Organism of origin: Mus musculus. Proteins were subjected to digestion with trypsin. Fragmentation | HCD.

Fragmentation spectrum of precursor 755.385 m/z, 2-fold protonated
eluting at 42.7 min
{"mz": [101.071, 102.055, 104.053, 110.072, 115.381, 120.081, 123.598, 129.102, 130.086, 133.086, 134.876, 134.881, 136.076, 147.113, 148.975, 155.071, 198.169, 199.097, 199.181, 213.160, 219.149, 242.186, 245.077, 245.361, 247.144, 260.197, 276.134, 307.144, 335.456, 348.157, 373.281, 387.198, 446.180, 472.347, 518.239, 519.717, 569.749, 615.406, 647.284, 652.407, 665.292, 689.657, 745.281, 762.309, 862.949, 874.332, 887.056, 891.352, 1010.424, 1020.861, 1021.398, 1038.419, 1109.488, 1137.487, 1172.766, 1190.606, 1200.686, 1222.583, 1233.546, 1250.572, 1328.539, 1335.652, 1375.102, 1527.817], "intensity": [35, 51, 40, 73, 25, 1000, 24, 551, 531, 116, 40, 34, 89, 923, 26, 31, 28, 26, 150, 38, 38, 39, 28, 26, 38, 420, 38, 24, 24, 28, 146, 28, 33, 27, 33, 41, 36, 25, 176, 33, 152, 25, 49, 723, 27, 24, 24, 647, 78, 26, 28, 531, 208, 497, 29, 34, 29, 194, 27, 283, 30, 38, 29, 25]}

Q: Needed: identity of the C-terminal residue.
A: Lysine, symbol K.

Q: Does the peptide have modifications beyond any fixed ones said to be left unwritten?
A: Reportable modification: yes; deamidation on N6.

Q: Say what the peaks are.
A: 102.055 is immonium E | 104.053 is immonium M | 120.081 is immonium F | 129.102 is y1-H2O | 130.086 is y1-NH3 | 147.113 is y1 | 213.160 is VL internal | 219.149 is FV-CO internal | 242.186 is y2-H2O | 245.077 is EN[+0.9840] internal | 247.144 is FV internal | 260.197 is y2 | 373.281 is y3 | 387.198 is b3 | 446.180 is b7++ | 472.347 is y4 | 518.239 is b4 | 519.717 is b8++ | 647.284 is b5 | 745.281 is b6-NH3 | 762.309 is b6 | 874.332 is b7-NH3 | 891.352 is b7 | 1010.424 is a8 | 1021.398 is b8-NH3 | 1038.419 is b8 | 1109.488 is a9 | 1137.487 is b9 | 1222.583 is a10 | 1233.546 is b10-NH3 | 1250.572 is b10 | 1335.652 is y11-H2O

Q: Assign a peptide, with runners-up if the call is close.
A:
1. RTEMEN[+0.9840]EFVLIK (near certain, 99%)

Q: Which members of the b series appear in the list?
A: b3, b4, b5, b6, b7, b8, b9 and b10.